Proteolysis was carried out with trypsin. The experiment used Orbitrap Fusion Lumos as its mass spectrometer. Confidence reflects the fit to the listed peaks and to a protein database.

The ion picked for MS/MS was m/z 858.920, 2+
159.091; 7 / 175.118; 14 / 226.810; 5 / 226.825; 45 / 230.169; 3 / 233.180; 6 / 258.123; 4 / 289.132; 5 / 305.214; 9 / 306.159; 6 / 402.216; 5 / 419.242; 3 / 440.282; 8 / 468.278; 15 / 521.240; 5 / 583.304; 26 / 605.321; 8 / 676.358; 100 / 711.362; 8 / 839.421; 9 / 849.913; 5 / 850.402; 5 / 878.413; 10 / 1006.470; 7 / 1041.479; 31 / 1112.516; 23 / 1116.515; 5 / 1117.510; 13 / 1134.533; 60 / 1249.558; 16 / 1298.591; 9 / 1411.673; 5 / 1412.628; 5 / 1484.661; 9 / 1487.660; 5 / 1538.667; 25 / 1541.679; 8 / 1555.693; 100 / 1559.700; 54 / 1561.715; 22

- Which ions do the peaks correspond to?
  175.118  y1 +R
306.159  y2 +M
419.242  y3 +I
605.321  y4 +W
676.358  y5 +A
878.413  y7 +SD
1006.470  y8 +Q
1134.533  y9 +Q
1249.558  y10 +D
468.278  b1 +[TMTpro]-Y
583.304  b2 +D
711.362  b3 +Q
839.421  b4 +Q
1041.479  b6 +SD
1112.516  b7 +A
1298.591  b8 +W
1411.673  b9 +I
289.132  y2-NH3
402.216  y3-NH3
1116.515  y9-H2O
1117.510  y9-NH3
440.282  a1
849.913  precursor-H2O(2+)
850.402  precursor-NH3(2+)
258.123  int AW
159.091  W immonium
305.214  tag ion

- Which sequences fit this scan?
  [TMTpro]-YDQQSDAWIMR 99%

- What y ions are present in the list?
  y1, y2, y3, y4, y5, y7, y8, y9 and y10.

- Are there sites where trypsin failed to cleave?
  There are none.

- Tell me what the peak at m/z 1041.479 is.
  The annotation at m/z 1041.479 is b6, which stands for the first 6 residues (YDQQSD), charge 1+.